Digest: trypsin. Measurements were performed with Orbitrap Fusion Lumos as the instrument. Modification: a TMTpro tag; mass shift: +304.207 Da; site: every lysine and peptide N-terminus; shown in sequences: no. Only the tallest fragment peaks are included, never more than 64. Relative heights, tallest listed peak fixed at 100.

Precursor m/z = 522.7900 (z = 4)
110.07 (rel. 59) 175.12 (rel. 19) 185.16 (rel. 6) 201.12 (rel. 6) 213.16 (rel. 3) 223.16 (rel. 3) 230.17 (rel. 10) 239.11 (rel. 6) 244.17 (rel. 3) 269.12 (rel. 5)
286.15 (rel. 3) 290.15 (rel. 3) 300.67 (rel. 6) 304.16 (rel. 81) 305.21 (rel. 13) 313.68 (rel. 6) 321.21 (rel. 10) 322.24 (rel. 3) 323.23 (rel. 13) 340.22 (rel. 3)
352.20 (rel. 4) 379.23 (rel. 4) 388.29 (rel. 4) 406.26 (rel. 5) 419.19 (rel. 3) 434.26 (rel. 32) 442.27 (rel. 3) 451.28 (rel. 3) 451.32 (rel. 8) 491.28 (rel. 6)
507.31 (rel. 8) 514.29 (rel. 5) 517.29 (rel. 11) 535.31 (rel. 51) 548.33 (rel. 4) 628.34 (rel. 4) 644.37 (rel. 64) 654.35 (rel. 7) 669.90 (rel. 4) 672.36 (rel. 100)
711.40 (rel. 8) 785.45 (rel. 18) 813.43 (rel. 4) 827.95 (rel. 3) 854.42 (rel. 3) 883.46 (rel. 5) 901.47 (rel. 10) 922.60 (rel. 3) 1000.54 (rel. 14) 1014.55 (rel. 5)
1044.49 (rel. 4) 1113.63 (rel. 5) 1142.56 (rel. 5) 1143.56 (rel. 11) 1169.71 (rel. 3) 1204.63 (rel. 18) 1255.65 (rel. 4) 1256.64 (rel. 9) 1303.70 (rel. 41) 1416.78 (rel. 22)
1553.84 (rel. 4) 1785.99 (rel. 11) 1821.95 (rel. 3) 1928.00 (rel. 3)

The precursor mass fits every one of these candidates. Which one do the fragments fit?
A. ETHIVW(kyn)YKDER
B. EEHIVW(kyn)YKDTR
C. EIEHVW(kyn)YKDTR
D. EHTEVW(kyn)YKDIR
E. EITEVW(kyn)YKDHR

Result: A, ETHIVW(kyn)YKDER.

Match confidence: 90%
Peak identities:
ion	m/z
imm(H)	110.07
y1	175.12
internal IV-CO	185.16
internal IV	213.16
internal TH	239.11
y2-H2O	286.15
internal VW(kyn)	290.15
y2	304.16
cleaved tag	305.21
internal THI	352.20
a1	406.26
y3	419.19
b1	434.26
a2	507.31
b2-H2O	517.29
b2	535.31
internal KD	548.33
a3	644.37
b3-H2O	654.35
b3	672.36
internal YKD	711.40
b4	785.45
y10²⁺	827.95
internal W(kyn)YKD	901.47
y5	1014.55
y6	1204.63
y7	1303.70
y8	1416.78
y9	1553.84